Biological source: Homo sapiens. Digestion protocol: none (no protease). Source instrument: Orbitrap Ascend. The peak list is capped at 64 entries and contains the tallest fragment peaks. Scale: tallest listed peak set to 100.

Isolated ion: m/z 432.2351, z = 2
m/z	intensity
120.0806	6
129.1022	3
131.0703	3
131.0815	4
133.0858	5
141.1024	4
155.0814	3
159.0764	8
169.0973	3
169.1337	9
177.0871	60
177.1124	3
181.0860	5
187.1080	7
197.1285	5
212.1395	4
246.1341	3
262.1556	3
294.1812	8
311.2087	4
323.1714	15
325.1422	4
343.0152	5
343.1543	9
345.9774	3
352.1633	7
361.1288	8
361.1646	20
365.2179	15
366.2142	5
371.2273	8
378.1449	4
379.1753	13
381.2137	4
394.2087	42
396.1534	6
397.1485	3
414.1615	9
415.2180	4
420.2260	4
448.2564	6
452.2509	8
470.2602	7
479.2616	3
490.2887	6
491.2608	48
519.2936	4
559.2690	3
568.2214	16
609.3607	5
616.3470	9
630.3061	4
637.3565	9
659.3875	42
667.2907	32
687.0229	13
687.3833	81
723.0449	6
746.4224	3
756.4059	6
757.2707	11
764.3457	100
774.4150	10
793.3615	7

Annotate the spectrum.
[(177.0871, "y2"), (470.2602, "y5"), (169.0973, "b2"), (323.1714, "b4"), (394.2087, "b5"), (491.2608, "b6"), (687.3833, "b8"), (774.4150, "b9"), (159.0764, "y2-H2O"), (452.2509, "y5-H2O"), (756.4059, "b9-H2O"), (141.1024, "a2"), (366.2142, "a5"), (659.3875, "a8"), (746.4224, "a9"), (294.1812, "PPV internal"), (365.2179, "APPV internal"), (381.2137, "PPVS internal"), (420.2260, "PGPAP internal")]

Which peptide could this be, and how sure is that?
APGPAPPVSA
Match confidence: confident

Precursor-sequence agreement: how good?
Theoretical m/z 432.2347; mass error +0.9 ppm.

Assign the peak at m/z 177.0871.
For m/z 177.0871, the assignment is y2: the last 2 residues (SA), charge 1+.

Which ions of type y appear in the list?
y2 and y5.

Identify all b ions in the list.
b2, b4, b5, b6, b8 and b9.